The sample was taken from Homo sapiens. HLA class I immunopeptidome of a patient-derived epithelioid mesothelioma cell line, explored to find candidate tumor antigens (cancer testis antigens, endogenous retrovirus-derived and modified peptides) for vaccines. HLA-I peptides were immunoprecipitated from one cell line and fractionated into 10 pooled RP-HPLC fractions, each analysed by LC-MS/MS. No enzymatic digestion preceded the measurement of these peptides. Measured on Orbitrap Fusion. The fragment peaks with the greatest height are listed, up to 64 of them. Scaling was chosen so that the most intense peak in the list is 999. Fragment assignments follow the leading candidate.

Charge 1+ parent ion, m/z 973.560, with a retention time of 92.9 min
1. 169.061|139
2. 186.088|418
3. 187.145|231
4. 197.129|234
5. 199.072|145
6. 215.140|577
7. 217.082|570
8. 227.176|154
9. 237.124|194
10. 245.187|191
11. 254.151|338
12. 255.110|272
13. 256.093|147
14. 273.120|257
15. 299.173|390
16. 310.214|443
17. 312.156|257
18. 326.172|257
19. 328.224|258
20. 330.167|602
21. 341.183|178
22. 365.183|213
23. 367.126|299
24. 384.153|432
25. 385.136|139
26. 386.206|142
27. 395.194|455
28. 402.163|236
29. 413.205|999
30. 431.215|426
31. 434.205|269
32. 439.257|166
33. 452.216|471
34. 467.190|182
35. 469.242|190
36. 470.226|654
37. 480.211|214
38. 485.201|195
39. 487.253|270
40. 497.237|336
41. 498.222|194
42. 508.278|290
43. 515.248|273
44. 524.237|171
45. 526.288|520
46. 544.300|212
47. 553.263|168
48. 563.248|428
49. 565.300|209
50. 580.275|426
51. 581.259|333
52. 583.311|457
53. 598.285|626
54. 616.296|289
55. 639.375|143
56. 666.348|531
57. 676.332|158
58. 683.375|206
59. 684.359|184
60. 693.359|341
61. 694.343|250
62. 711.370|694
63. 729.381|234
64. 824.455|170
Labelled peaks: b2 = 186.088 | y2-H2O = 227.176 | y2 = 245.187 | b3 = 273.120 | internal LTL-H2O = 310.214 | internal SEL-H2O = 312.156 | internal LTL = 328.224 | internal SEL = 330.167 | b4-H2O = 384.153 | b4-NH3 = 385.136 | b4 = 402.163 | internal SELT = 431.215 | a5 = 487.253 | b5-H2O = 497.237 | b5-NH3 = 498.222 | b5 = 515.248 | b6-H2O = 598.285 | b6 = 616.296 | b7-H2O = 711.370 | b7 = 729.381 | b8-H2O = 824.455
Proposed peptides:
#1 GQSELTLLL (99%)
Modifications: none | Chemical formula: C43H76N10O15 | Theoretical neutral mass: 972.5492 Da | Share of listed intensity explained: 34% | Organism: Homo sapiens | Observed mass: 972.553 Da | Residues whose order the peaks leave open: G1-Q2